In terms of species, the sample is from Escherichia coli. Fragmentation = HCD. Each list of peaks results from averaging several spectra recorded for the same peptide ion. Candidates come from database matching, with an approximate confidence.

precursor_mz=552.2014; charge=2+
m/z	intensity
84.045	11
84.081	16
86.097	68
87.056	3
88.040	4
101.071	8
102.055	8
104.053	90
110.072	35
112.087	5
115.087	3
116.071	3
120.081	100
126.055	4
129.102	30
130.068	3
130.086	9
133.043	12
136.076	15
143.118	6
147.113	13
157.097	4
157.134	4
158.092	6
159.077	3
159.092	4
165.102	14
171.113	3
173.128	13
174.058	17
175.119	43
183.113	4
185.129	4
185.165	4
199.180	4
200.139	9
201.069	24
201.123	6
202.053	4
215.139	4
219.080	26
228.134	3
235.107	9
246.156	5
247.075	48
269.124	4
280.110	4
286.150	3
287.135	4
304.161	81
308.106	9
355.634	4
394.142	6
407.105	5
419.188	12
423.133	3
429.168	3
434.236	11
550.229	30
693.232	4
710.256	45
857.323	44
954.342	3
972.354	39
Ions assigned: 175.119 is y1, 304.161 is y2, 419.188 is y3, 550.229 is y4, 710.256 is y5, 355.634 is y5²⁺, 857.323 is y6, 429.168 is y6²⁺, 972.354 is y7, 247.075 is b2, 394.142 is b3, 158.092 is y1-NH3, 286.150 is y2-H2O, 287.135 is y2-NH3, 693.232 is y5-NH3, 954.342 is y7-H2O, 219.080 is a2, 280.110 is int. FC[Carbamidomethyl]-CO, 308.106 is int. FC[Carbamidomethyl], 407.105 is int. C[Carbamidomethyl]MD, 423.133 is int. DFC[Carbamidomethyl], 84.045 is immonium E-H2O, 88.040 is immonium D, 102.055 is immonium E, 104.053 is immonium M, 112.087 is immonium R-NH3, 120.081 is immonium F, 133.043 is immonium C(cam)
Candidate: MDFC[Carbamidomethyl]MDER, secure, 99%
PTMs: carbamidomethylation on C4
Theoretical neutral mass: 1102.3882 Da
Matched intensity: 63%
Order taken from the database: none